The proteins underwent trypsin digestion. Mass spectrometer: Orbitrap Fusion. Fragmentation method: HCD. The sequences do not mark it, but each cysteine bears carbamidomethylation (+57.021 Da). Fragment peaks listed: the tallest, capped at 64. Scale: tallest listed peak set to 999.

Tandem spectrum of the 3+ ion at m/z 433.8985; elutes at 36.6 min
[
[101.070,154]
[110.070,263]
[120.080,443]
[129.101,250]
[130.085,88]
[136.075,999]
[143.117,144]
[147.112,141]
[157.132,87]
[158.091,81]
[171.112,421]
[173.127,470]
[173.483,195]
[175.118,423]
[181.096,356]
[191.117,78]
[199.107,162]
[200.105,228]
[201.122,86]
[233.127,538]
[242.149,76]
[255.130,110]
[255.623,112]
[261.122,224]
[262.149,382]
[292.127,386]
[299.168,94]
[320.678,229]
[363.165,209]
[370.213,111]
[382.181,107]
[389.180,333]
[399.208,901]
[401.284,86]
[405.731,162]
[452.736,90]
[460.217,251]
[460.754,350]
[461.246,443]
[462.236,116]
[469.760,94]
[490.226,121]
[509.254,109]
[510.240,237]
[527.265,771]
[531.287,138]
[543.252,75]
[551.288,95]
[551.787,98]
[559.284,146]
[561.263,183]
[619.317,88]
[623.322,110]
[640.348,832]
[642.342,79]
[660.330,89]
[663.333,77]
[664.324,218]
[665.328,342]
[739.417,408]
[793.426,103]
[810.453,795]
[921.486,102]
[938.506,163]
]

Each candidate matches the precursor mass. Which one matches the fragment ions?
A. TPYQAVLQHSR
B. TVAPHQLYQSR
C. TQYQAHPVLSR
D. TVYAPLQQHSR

The answer is TPYQAVLQHSR, option A.

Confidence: 0.98
Identified fragments: 175.118 = y_1, 262.149 = y_2, 399.208 = y_3, 200.105 = y_3++, 527.265 = y_4, 640.348 = y_5, 320.678 = y_5++, 739.417 = y_6, 370.213 = y_6++, 810.453 = y_7, 405.731 = y_7++, 938.506 = y_8, 469.760 = y_8++, 551.288 = y_9++, 199.107 = b_2, 490.226 = b_4, 561.263 = b_5, 660.330 = b_6, 158.091 = y_1-NH3, 382.181 = y_3-NH3, 509.254 = y_4-H2O, 510.240 = y_4-NH3, 255.130 = y_4-H2O++, 255.623 = y_4-NH3++, 623.322 = y_5-NH3, 793.426 = y_7-NH3, 921.486 = y_8-NH3, 460.754 = y_8-H2O++, 461.246 = y_8-NH3++, 181.096 = b_2-H2O, 543.252 = b_5-H2O, 171.112 = a_2, 233.127 = int PY-CO, 242.149 = int LQ, 261.122 = int PY, 292.127 = int YQ, 299.168 = int QAV, 363.165 = int YQA, 389.180 = int PYQ, 460.217 = int PYQA, 559.284 = int PYQAV, 101.070 = Imm-Q, 110.070 = Imm-H, 136.075 = Imm-Y, 551.787 = y_9++ M+1